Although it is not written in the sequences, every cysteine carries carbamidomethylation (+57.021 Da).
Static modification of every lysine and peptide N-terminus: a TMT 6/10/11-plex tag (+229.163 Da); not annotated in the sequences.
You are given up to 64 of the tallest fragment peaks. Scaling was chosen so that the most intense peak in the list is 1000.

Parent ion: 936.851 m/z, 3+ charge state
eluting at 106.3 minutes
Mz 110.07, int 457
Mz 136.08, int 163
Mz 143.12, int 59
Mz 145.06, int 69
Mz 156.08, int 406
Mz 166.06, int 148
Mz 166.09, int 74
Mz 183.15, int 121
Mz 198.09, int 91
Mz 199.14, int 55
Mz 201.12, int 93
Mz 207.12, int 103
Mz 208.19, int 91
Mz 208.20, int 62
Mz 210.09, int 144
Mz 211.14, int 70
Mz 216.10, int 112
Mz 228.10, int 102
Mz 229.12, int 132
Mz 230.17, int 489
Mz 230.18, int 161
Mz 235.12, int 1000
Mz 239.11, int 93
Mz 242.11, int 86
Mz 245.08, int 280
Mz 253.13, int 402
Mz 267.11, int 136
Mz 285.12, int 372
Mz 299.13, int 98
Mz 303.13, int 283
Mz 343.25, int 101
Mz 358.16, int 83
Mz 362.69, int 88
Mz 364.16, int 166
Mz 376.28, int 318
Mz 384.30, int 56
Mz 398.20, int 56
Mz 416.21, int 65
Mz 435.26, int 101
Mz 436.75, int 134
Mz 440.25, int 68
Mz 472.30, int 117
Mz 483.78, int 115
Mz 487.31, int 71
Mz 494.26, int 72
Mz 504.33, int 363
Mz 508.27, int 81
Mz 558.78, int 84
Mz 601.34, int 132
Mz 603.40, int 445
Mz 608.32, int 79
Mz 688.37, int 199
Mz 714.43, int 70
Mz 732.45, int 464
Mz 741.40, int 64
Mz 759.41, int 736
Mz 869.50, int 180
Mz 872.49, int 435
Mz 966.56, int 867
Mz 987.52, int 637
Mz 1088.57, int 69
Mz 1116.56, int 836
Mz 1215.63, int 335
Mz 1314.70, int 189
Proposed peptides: {"IEESAIDEVVVTNTIPHEVQK": "99%"}
Formula: C118[13C]8H208N28[15N]2O41 | Calculated monoisotopic mass: 2807.5322 Da | Share of listed intensity explained: 75% | Backbone bonds with an ion: 16 of 20 | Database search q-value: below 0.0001 | Order not shown by the fragments: V11-I15
Peak annotations:
internal PH: 235.12
y6: 966.56
b8: 1116.56
b5: 759.41
b7: 987.52
intact tag: 230.17
y4: 732.45
imm. H: 110.07
y3: 603.40
b6: 872.49
y2: 504.33
b9: 1215.63
y1: 376.28
internal DE: 245.08
b4: 688.37
b10: 1314.70
y5: 869.50
internal PHE: 364.16
internal HE: 267.11
internal ID: 229.12
b3: 601.34
internal IP-28: 183.15
b2: 472.30
y6(2+): 483.78
internal TN: 216.10
internal PH-28: 207.12
y5(2+): 435.26
b1: 343.25
internal VT: 201.12
internal HE-28: 239.11
internal TN-18: 198.09
internal IDE: 358.16
y2-17: 487.31
internal IP: 211.14
y4-18: 714.43
a8: 1088.57
internal VTNT: 416.21
b5-18: 741.40
internal VV: 199.14

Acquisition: In terms of species, the sample is from Homo sapiens. Sample details: run type: fraction series; material: cells; fraction: 3. Digested with trypsin. The spectra come from Q Exactive HF, and fragmentation was by HCD.